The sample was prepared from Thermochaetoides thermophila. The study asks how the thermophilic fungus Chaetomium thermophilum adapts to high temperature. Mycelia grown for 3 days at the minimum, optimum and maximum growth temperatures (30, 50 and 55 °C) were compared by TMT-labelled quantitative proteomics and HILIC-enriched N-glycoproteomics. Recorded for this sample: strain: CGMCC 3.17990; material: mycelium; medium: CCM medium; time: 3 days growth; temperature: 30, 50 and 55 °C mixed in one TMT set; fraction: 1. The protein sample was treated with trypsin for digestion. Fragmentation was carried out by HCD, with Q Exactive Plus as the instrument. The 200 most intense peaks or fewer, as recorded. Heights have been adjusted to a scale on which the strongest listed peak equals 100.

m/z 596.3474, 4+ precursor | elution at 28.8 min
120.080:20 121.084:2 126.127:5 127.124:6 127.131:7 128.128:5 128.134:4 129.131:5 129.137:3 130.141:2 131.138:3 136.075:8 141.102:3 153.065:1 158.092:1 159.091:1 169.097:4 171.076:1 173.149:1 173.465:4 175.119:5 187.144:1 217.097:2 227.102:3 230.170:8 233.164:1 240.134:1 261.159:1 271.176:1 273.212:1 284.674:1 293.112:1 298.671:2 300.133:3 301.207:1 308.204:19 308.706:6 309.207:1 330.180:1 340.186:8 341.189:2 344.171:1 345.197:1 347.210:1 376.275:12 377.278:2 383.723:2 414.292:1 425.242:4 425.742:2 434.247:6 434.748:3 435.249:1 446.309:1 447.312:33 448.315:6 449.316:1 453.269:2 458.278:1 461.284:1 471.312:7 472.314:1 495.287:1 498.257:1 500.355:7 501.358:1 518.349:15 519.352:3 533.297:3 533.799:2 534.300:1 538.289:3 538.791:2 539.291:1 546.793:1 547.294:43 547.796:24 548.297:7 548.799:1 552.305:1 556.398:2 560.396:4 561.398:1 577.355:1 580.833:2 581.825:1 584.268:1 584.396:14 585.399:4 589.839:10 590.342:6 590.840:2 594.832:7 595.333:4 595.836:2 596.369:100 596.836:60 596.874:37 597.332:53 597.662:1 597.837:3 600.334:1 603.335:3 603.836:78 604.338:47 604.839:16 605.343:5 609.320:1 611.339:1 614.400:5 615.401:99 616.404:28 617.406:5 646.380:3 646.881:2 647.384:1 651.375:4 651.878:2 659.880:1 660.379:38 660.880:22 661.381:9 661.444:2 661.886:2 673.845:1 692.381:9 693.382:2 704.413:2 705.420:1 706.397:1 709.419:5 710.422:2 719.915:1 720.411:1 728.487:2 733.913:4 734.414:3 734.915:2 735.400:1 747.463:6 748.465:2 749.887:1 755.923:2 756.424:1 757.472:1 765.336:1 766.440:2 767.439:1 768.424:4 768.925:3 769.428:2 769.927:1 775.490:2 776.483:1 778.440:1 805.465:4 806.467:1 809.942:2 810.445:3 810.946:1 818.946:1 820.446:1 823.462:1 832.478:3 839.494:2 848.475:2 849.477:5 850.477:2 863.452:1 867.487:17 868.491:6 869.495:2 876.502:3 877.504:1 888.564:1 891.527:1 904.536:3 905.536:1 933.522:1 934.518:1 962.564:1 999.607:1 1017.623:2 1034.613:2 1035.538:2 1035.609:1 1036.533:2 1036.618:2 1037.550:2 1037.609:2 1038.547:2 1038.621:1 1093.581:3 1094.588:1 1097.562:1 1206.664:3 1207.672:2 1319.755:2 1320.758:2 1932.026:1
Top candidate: (+229.16)-AGHTIGTPELLFSTIPAAK(+229.16)
Confidence in the match: very high, 99%
Monoisotopic mass: 2381.3724 Da
Cleavages seen: 15 of 18
Protein's organism: Chaetomium thermophilum
Precursor neutral mass: 2381.360 Da
Identified fragments: 120.08 = F immonium | 121.08 = F immonium isotope | 126.13 = reporter | 127.12 = reporter | 127.13 = reporter | 128.13 = reporter | 128.13 = reporter | 129.13 = reporter | 129.14 = reporter | 130.14 = reporter | 131.14 = reporter | 141.10 = internal PA-CO | 169.10 = internal PA | 227.10 = internal PE | 230.17 = cleaved tag | 233.16 = internal LF-CO | 240.13 = internal PAA | 261.16 = internal LF | 273.21 = a1 | 298.67 = b4²⁺ | 301.21 = b1 | 308.20 = y4²⁺ | 308.71 = y4²⁺ isotope | 309.21 = y4²⁺ 2nd isotope | 340.19 = internal PEL | 341.19 = internal PEL isotope | 376.28 = y1 | 377.28 = y1 isotope | 383.72 = b6²⁺ | 425.24 = b7-H2O²⁺ | 425.74 = b7-H2O²⁺ isotope | 434.25 = b7²⁺ | 434.75 = b7²⁺ isotope | 435.25 = b7²⁺ 2nd isotope | 447.31 = y2 | 448.32 = y2 isotope | 449.32 = y2 2nd isotope | 453.27 = internal PELL | 495.29 = b3 | 518.35 = y3 | 519.35 = y3 isotope | 538.29 = b9-H2O²⁺ | 538.79 = b9-H2O²⁺ isotope | 539.29 = b9-H2O²⁺ 2nd isotope | 547.29 = b9²⁺ | 547.80 = b9²⁺ isotope | 548.30 = b9²⁺ 2nd isotope | 548.80 = b9²⁺ 3rd isotope | 600.33 = internal PELLF | 603.84 = b10²⁺ | 604.34 = b10²⁺ isotope | 604.84 = b10²⁺ 2nd isotope | 605.34 = b10²⁺ 3rd isotope | 615.40 = y4 | 616.40 = y4 isotope | 617.41 = y4 2nd isotope | 651.38 = b11-H2O²⁺ | 651.88 = b11-H2O²⁺ isotope | 660.38 = b11²⁺ | 660.88 = b11²⁺ isotope | 661.38 = b11²⁺ 2nd isotope | 661.89 = b11²⁺ 3rd isotope | 709.42 = b5 | 710.42 = b5 isotope | 728.49 = y5 | 733.91 = b12²⁺ | 734.41 = b12²⁺ isotope | 734.92 = b12²⁺ 2nd isotope | 766.44 = b6 | 767.44 = b6 isotope | 768.42 = b13-H2O²⁺ | 768.93 = b13-H2O²⁺ isotope | 769.43 = b13-H2O²⁺ 2nd isotope | 769.93 = b13-H2O²⁺ 3rd isotope | 818.95 = b14-H2O²⁺ | 839.49 = a7 | 849.48 = b7-H2O | 850.48 = b7-H2O isotope | 867.49 = b7 | 868.49 = b7 isotope | 869.50 = b7 2nd isotope | 1093.58 = b9 | 1094.59 = b9 isotope | 1206.66 = b10 | 1207.67 = b10 isotope | 1319.76 = b11 | 1320.76 = b11 isotope
Probable co-eluting peptide: (+229.16)-AIYDIVLR (2+, m/z 596.37): 175.12 = y1 | 414.29 = b2 | 500.36 = y4 | 577.36 = b3 | 692.38 = b4 | 778.44 = y6 | 805.47 = b5 | 891.53 = y7 | 904.54 = b6 | 1017.62 = b7